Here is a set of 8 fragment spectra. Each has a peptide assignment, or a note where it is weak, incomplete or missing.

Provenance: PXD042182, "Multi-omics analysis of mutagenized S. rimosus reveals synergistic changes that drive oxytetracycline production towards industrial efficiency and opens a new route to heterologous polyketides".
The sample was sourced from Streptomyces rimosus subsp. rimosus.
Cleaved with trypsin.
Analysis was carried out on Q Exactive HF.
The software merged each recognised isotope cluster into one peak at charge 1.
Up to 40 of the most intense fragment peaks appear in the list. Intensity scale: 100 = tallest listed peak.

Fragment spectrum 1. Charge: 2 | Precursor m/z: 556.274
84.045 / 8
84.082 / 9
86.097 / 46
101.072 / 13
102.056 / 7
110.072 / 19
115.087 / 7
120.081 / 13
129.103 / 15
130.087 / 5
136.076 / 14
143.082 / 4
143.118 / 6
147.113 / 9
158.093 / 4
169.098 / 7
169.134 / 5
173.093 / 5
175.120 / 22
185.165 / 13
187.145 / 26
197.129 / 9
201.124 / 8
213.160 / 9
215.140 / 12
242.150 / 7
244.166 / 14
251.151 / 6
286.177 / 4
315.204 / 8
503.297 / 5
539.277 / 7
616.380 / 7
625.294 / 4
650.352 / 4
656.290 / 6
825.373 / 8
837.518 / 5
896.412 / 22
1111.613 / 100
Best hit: TLAAEFDTSR isolated at M+1
Est. probability: 55%
Ion assignments: 86.097 L/I immonium; 187.145 a2; 896.412 y8; 175.120 y1; 120.081 F immonium; 215.140 b2; 197.129 b2-H2O; 84.045 E-H2O immonium; 825.373 y7; 102.056 E immonium; 625.294 y5; 286.177 b3; 158.093 y1-NH3

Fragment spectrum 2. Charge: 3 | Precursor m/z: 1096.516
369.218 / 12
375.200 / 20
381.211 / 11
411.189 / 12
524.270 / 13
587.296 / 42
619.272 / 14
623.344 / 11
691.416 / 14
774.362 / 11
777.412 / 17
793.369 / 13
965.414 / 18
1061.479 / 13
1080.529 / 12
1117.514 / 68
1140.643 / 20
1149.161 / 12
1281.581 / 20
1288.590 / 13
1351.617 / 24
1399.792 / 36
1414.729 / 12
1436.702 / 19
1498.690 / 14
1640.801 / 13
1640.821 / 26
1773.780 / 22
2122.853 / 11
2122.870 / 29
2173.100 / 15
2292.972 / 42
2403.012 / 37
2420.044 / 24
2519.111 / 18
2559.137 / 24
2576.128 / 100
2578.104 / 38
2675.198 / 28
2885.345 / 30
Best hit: LGATGPLVGVQGLGC[Carbamidomethyl]MGMSFAYGPTKDEDEAR isolated at M+3
Est. probability: 90%
Calculated monoisotopic mass: 3283.5312 Da; Bonds covered: 12 of 31; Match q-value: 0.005; Order not fixed by the main ion series: L1-G5, P6-L7, Q11-M16, G17-M18, A21-Y22, G23-D27, E28-D29, E30-R32
Ion assignments: 2576.128 y24; 1117.514 y10; 2403.012 y22-NH3; 2885.345 y27; 2675.198 y25; 1351.617 y12; 2420.044 y22; 1773.780 y16; 375.200 y3; 2519.111 y23; 619.272 y5; 1498.690 y13; 691.416 b8-H2O; 793.369 y14++

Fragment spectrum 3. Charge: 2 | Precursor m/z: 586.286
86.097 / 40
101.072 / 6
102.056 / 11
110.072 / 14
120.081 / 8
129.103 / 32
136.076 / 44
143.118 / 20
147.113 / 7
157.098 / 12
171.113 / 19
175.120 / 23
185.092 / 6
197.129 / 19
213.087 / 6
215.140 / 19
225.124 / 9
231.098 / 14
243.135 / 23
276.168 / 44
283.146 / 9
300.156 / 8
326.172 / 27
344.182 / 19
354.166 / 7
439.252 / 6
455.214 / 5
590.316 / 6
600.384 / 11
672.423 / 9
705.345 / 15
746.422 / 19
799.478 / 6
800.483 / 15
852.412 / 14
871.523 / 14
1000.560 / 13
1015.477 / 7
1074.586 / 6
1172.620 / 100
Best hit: GVYFDSQIDK
Est. probability: 90%
Calculated monoisotopic mass: 1170.5557 Da; Bonds covered: 5 of 9; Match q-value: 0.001; Order not fixed by the main ion series: G1-V2, S6-D9
Ion assignments: 136.076 Y immonium; 86.097 L/I immonium; 129.103 a2; 705.345 y6; 852.412 y7; 157.098 b2; 120.081 F immonium; 1015.477 y8; 147.113 y1; 101.072 Q immonium; 590.316 y5

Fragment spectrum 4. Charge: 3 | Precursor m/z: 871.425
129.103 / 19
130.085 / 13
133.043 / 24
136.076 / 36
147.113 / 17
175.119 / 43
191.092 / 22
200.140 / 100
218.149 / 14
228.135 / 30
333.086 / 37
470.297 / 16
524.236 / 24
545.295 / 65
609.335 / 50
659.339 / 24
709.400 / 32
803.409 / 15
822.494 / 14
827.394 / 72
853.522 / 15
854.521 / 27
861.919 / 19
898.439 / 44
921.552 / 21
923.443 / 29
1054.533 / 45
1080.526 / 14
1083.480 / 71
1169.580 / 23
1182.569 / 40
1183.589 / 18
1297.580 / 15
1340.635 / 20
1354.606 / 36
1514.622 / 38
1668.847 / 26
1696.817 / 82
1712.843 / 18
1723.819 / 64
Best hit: EVRPQVLVTYDDN[Deamidated]GGYGHPDHIK isolated at M+2
Est. probability: 85%
Calculated monoisotopic mass: 2609.2510 Da; Bonds covered: 6 of 22; Order not fixed by the main ion series: E1-V6, L7-V8, T9-N13, G14-Y16, G17-H18, P19-I22
Ion assignments: 609.335 y5; 1182.569 y21-H2O++; 136.076 Y immonium; 709.400 b6; 921.552 b8; 129.103 y1-H2O; 147.113 y1; 803.409 y7; 1080.526 y10; 130.085 y1-NH3

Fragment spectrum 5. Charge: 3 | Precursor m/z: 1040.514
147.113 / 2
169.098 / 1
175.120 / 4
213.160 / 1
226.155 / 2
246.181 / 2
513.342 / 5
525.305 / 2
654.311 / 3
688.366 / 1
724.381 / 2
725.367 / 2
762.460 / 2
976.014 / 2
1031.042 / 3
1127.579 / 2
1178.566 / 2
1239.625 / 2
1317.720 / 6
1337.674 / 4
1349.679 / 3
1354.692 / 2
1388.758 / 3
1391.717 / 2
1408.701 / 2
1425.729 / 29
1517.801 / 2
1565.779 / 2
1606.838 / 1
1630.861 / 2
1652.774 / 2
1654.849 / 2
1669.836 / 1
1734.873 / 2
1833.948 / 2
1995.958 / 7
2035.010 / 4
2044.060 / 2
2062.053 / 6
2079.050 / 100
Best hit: HDVMPAC[Carbamidomethyl]VGPVTALPLEAHEVTTYQPER isolated at M+2
Est. probability: 25%
Ion assignments: 1995.958 b19; 175.120 y1; 1652.774 y14-NH3; 1669.836 y14

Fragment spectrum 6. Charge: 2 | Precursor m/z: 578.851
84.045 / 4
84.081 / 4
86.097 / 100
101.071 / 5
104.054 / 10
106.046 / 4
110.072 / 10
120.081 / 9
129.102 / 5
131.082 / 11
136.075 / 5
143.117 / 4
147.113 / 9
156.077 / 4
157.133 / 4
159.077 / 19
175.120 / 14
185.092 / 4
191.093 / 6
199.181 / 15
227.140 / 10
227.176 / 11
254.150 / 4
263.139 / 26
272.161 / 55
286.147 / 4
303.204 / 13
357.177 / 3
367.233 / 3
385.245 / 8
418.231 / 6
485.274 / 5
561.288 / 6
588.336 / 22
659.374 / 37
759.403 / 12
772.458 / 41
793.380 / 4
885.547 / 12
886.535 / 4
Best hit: SALLLAGLDGVK
Est. probability: 99%
Calculated monoisotopic mass: 1155.6863 Da; Bonds covered: 8 of 11; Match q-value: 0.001; Order not fixed by the main ion series: S1-A2, G7-L8, G10-V11
Ion assignments: 86.097 L/I immonium; 272.161 b3; 772.458 y8; 659.374 y7; 588.336 y6; 159.077 b2; 199.181 int(LL-CO); 303.204 y3; 885.547 y9; 131.082 a2; 227.176 int(LL); 147.113 y1; 385.245 b4; 418.231 y4; 129.102 y1-H2O; 254.150 b3-H2O; 84.081 K-NH3 immonium; 367.233 b4-H2O; 357.177 int(AGLD)

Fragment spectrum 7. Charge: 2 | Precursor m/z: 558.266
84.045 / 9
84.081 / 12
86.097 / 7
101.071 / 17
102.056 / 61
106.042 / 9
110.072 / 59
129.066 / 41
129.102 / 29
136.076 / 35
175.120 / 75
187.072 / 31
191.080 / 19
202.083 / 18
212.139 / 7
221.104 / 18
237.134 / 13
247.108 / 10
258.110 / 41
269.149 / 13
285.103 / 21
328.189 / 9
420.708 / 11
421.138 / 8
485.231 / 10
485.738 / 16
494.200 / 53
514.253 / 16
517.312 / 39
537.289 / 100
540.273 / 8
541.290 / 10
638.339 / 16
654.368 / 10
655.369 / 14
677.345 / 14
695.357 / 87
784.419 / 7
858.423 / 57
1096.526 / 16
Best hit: AGEYGTPQHR
Est. probability: 99%
Calculated monoisotopic mass: 1114.5156 Da; Bonds covered: 6 of 9; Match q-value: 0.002; Order not fixed by the main ion series: A1-G2, P7-H9
Ion assignments: 537.289 y4; 695.357 y6; 175.120 y1; 102.056 E immonium; 110.072 H immonium; 858.423 y7; 129.066 b2; 258.110 b3; 136.076 Y immonium; 187.072 int(GE); 101.071 a2; 638.339 y5; 677.345 y6-H2O; 420.708 y7-H2O++; 485.231 y8-H2O++; 84.045 E-H2O immonium

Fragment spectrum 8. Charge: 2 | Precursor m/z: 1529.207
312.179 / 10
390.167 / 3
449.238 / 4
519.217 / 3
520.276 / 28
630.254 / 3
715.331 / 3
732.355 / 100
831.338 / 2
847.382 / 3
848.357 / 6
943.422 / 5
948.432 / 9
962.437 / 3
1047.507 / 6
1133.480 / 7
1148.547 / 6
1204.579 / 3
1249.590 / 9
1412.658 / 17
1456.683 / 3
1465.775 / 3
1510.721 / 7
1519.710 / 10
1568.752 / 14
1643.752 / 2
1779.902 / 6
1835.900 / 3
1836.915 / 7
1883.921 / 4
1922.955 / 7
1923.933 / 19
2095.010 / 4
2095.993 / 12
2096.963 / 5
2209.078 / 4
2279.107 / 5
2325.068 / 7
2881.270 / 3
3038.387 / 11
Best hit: GSGGPYEEALGDSGPIGVYTTVTDPDAHHR isolated at M+2
Est. probability: 99%
Calculated monoisotopic mass: 3054.3955 Da; Bonds covered: 19 of 29; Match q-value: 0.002; Order not fixed by the main ion series: G1-Y6, G11-D12, G14-I16, G17-V18, P25-D26
Ion assignments: 732.355 y6; 520.276 y4; 1412.658 y12; 1568.752 y14; 1519.710 precursor-NH3++; 312.179 y2; 948.432 y8; 1249.590 y11; 1836.915 y17 iso1; 1922.955 y18; 1133.480 b12; 848.357 b9; 1047.507 y9; 1148.547 y10; 943.422 b10-H2O; 2279.107 y22; 2095.010 y20; 449.238 y3; 2881.270 b29; 847.382 y7; 1204.579 y23++; 1835.900 y17; 630.254 b7-H2O; 390.167 int(PYE); 715.331 y6-NH3; 519.217 b6; 1643.752 b18